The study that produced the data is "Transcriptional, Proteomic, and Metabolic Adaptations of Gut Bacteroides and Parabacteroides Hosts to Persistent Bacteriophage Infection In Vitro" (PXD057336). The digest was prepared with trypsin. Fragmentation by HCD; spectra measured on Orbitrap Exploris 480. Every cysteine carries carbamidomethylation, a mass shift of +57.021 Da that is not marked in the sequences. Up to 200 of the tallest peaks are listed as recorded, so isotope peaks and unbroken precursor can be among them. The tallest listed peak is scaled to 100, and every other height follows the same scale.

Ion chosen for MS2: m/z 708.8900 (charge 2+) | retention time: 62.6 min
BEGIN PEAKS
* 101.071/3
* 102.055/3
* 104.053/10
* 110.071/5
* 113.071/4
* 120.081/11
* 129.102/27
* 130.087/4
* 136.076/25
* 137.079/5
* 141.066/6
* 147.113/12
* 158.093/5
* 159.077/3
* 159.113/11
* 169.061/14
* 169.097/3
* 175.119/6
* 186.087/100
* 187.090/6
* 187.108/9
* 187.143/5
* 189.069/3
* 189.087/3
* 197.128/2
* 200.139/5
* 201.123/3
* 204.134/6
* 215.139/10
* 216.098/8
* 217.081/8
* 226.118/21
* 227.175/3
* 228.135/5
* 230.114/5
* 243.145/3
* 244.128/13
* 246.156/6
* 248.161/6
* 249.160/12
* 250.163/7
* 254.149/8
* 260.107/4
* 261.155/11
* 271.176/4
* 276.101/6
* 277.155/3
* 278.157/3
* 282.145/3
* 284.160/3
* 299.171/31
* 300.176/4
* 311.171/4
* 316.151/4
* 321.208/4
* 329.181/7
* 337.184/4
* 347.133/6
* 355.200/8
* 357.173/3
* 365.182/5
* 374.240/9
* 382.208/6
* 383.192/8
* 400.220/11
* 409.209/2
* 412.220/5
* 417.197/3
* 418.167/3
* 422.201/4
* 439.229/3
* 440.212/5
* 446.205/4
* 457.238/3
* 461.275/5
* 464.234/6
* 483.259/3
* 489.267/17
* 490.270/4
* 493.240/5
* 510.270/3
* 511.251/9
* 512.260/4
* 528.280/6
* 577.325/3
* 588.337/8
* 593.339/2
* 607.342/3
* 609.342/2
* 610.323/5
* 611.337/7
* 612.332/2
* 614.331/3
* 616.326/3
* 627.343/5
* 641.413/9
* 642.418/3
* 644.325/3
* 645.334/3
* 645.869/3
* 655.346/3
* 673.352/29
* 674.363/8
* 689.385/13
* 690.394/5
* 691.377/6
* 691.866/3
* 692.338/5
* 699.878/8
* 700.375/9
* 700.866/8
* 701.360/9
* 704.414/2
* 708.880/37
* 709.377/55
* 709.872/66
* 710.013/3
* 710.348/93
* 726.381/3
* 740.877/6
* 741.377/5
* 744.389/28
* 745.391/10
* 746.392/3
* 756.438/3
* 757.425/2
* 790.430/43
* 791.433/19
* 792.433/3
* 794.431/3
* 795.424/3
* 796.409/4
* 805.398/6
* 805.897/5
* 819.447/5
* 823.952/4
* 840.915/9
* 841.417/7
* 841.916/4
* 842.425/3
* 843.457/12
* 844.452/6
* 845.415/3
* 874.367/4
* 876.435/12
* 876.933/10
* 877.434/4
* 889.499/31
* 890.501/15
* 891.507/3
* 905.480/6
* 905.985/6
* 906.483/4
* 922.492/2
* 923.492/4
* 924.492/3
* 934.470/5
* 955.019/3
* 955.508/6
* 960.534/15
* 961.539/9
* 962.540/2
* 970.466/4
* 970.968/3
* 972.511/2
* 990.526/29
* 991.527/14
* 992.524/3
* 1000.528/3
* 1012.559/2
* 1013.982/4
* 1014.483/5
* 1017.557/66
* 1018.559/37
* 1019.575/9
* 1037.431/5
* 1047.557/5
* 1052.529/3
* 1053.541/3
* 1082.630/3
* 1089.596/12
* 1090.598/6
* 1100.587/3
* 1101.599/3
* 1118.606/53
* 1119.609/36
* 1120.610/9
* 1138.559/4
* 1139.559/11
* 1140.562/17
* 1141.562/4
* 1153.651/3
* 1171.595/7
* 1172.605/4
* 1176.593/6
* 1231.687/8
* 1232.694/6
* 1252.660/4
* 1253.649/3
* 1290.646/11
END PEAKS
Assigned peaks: y1 147.113; y2 261.155; y3 374.240; y4 489.267; y5 588.337; y6 689.385; y7 790.430; y8 889.499; y9 960.534; y10 1017.557; y11 1118.606; y12 1231.687; b2 186.087; b3 299.171; b4 400.220; b5 457.238; b6 528.280; b7 627.343; y1-H2O 129.102; y1-NH3 130.087; y2-H2O 243.145; y2-NH3 244.128; y10-NH3 1000.528; y11-H2O 1100.587; y12-H2O(2+) 607.342; b2-NH3 169.061; b3-NH3 282.145; b4-H2O 382.208; b4-NH3 383.192; b5-H2O 439.229; b5-NH3 440.212; b6-H2O 510.270; b6-NH3 511.251; b7-NH3 610.323; b13-H2O 1252.660; a2 158.093; a3 271.176; p-H2O(2+) 699.878; p-NH3(2+) 700.375; TG-H2O internal 141.066; TG internal 159.077; LT-CO internal 187.143; LT-H2O internal 197.128; NL-CO internal 200.139; VT internal 201.123; LT internal 215.139; NL internal 228.135; TGA internal 230.114; NLT-H2O internal 311.171; TVD internal 316.151; NLT internal 329.181; TTVD internal 417.197; b2+i 187.090; b3+i 300.176; y4+i 490.270; y6+i 690.394; y7+i 791.433; y7+2i 792.433; y8+i 890.501; y8+2i 891.507; y9+i 961.539; y9+2i 962.540; y10+i 1018.559; y11-H2O+i 1101.599; y11+i 1119.609; y11+2i 1120.610; y12+i 1232.694
Best candidate: ANLTGAVTTVDLNK
Probability correct: 99%
Alternatives: -
Modified residues: none; Precursor error: +2.4 ppm; Intensity explained: 44%; Cleavages seen: 12 of 13; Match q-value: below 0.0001
Looks chimeric with: VSGMAAEGGNYVFVAPDKEGK/3 at m/z 709.35, with b2 187.108; y2 204.134; b5 446.205; y4 461.275; y6 673.352; y7 744.389; y8 843.457; b10 874.367; y9 990.526; b11 1037.431; y10 1089.596